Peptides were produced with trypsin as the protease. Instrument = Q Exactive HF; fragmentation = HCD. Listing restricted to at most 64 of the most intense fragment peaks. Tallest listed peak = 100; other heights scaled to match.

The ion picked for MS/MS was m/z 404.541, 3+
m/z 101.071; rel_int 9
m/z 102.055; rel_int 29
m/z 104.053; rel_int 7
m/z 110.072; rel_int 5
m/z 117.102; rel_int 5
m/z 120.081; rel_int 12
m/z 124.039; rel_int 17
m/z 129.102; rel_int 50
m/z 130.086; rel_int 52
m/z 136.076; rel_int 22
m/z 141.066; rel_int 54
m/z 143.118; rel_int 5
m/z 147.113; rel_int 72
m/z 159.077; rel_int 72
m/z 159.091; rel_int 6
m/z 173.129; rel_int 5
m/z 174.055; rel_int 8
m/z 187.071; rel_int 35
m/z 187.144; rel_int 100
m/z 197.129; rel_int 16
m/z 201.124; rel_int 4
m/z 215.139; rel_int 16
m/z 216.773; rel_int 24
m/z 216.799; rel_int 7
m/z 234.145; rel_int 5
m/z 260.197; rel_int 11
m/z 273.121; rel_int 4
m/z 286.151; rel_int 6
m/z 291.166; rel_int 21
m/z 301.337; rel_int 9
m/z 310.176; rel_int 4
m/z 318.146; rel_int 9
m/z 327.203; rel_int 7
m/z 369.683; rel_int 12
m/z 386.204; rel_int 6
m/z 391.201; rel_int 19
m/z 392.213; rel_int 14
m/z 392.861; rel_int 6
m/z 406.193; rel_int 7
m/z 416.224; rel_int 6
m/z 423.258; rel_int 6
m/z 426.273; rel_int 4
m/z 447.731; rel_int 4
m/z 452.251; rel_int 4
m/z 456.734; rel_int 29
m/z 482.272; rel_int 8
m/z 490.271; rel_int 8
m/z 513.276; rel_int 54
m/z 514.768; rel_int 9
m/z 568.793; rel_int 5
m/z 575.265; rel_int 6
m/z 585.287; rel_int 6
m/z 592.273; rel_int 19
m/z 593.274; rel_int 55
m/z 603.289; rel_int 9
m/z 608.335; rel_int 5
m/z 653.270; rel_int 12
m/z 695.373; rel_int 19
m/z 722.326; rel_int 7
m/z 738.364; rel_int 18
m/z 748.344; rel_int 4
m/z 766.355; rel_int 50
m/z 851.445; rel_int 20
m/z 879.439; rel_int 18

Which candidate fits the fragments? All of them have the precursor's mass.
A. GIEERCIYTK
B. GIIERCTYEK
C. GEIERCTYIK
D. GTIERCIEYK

Option C.

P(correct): 0.99
Peak labels: 102.055: immonium E, 129.102: y1-H2O+, 130.086: y1-NH3+, 136.076: immonium Y, 147.113: y1+, 159.077: a2+, 187.071: b2+, 260.197: y2+, 392.213: y6++, 423.258: y3+, 447.731: y7-H2O++, 456.734: y7++, 513.276: y8++, 568.793: y9-H2O++